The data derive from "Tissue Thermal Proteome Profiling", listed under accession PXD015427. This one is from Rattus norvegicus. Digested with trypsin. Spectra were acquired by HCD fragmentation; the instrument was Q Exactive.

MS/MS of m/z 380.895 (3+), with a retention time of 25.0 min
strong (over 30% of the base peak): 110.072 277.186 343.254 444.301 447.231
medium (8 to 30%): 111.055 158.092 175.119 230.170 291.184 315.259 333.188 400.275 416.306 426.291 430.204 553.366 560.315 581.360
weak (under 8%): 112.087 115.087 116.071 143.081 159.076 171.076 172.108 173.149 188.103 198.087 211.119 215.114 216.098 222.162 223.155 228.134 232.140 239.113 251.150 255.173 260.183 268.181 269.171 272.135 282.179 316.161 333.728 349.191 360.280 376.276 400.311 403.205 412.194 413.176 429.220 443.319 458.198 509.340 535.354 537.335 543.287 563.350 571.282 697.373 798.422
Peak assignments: 175.119 = y1 | 232.140 = y2 | 333.188 = y3 | 447.231 = y4 | 560.315 = y5 | 697.373 = y6 | 349.191 = y6^2 | 798.422 = y7 | 343.254 = b1 | 444.301 = b2 | 581.360 = b3 | 291.184 = b3^2 | 158.092 = y1-17 | 215.114 = y2-17 | 316.161 = y3-17 | 429.220 = y4-18 | 430.204 = y4-17 | 543.287 = y5-17 | 426.291 = b2-18 | 563.350 = b3-18 | 282.179 = b3-18^2 | 315.259 = a1 | 416.306 = a2 | 553.366 = a3 | 159.076 = int. TG | 188.103 = int. NT-28 | 198.087 = int. NT-18 | 211.119 = int. TH-28 | 216.098 = int. NT | 223.155 = int. HI-28 | 228.134 = int. IN | 239.113 = int. TH | 251.150 = int. HI | 110.072 = imm H | 112.087 = imm R-17 | 230.170 = intact tag
Match: (tmt)-LTHINTGR, 99%
Elemental formula: C46[13C]4H86N15[15N]O14
Cleavages seen: 7 of 7
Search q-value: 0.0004
Organism: Rattus norvegicus
Observed mass: 1139.663 Da
Order not fixed by the main ion series: none